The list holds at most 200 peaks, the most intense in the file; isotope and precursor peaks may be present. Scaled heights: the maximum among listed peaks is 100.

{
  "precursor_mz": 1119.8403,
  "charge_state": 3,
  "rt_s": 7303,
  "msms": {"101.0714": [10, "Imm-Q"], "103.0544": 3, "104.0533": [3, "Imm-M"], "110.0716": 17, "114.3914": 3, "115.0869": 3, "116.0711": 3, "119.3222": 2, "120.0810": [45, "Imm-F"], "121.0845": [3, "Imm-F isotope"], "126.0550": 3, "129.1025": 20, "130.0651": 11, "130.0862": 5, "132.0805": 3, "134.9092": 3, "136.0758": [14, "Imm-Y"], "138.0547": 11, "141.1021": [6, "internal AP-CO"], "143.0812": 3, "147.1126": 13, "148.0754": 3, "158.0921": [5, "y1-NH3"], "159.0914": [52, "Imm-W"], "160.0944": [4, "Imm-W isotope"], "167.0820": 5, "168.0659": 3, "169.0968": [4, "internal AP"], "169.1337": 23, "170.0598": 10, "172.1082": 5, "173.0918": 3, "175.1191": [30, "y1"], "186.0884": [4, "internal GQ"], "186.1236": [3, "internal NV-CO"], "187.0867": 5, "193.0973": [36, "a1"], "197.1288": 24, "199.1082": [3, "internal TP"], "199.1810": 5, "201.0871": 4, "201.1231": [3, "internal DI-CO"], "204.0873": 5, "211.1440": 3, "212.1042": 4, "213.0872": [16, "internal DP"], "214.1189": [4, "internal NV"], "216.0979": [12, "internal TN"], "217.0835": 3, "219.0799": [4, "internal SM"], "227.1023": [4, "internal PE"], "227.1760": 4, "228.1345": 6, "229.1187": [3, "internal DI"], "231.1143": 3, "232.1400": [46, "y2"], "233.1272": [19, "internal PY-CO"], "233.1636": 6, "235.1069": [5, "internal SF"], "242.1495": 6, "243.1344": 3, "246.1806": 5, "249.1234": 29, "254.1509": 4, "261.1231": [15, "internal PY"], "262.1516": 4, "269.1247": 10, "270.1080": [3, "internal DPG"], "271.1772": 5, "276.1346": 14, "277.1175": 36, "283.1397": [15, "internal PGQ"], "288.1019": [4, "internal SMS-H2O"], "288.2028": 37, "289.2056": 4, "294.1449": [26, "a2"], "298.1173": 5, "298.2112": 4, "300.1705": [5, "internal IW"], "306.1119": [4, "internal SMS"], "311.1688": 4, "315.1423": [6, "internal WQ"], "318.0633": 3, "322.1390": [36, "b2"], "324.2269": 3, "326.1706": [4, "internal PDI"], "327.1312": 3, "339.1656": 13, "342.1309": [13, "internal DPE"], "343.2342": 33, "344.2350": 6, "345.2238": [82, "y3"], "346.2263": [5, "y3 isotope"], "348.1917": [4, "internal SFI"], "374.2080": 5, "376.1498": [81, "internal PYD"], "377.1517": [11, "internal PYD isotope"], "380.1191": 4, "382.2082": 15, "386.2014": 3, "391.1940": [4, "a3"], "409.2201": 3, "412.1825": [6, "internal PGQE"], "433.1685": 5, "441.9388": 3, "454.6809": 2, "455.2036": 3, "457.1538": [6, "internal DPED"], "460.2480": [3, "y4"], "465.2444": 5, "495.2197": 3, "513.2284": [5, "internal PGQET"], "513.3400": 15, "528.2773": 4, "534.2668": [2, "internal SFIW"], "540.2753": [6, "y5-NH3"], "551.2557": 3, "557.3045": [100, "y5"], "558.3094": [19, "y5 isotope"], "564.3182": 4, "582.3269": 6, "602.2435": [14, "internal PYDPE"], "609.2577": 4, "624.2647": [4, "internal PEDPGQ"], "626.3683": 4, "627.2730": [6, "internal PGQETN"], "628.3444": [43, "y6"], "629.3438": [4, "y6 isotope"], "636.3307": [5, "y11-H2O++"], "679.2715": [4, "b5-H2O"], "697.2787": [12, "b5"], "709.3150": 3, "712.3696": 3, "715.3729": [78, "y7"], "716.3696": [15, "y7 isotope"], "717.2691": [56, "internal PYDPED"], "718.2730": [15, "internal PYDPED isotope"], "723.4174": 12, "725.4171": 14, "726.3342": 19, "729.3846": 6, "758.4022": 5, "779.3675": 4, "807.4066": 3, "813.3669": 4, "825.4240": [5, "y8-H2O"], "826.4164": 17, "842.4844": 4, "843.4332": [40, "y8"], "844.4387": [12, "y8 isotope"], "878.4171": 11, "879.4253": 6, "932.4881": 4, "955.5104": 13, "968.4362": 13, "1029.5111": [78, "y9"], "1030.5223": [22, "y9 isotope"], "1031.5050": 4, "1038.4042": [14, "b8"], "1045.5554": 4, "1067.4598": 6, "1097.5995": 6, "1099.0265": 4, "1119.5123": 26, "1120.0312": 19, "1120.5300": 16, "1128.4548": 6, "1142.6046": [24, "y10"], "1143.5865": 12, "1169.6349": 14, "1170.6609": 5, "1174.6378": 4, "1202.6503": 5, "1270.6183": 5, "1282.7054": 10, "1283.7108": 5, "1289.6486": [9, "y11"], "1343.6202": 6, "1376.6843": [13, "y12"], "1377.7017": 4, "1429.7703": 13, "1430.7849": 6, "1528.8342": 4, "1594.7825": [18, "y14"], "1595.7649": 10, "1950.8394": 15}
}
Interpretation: [Carbamidomethyl]-YTPYDPEDPGQETNVSMSFIWQSAPDIGR
Certainty: 0.75
Other candidates: none in contention
Measured neutral mass: 3356.499 Da

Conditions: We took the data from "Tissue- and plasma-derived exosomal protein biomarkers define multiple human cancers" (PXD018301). The study's record names Homo sapiens and Mus musculus. The sample: strain: Pan02 (pancreatic cancer cell line); material: exosomes from cell culture supernatant; extract: sequential ultracentrifugation, tryptic digest. The digest was prepared with trypsin. MS2 fragmentation method: HCD.